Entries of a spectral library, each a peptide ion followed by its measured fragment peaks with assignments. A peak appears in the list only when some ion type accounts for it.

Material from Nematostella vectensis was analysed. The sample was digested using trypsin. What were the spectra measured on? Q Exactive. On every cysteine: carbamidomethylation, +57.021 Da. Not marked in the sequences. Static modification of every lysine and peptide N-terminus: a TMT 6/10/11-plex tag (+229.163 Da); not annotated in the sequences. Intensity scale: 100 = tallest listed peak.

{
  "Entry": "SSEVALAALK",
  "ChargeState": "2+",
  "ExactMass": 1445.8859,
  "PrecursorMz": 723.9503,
  "MZ": [230.169, 376.274, 533.275, 703.380, 887.500, 816.463, 632.343, 631.432, 560.395, 958.537, 815.551, 489.358, 744.515, 317.201, 714.943, 505.280, 1071.621, 404.233, 914.620, 1130.695, 604.348, 289.206, 376.240, 1043.662, 788.468, 675.384, 102.055],
  "intensity": [100, 62, 57, 51, 41, 40, 35, 35, 32, 31, 28, 27, 21, 20, 15, 14, 12, 12, 12, 10, 8, 8, 5, 5, 5, 4, 3],
  "assignment": ["whole tag", "y1", "b3", "b5", "b7", "b6", "b4", "y4", "y3", "b8", "y6", "y2", "y5", "b1", "prec-H2O²⁺", "a3", "b9", "b2", "y7", "y9", "a4", "a1", "a2", "y8", "a6", "a5", "imm. E"]
}
Est. probability: 99%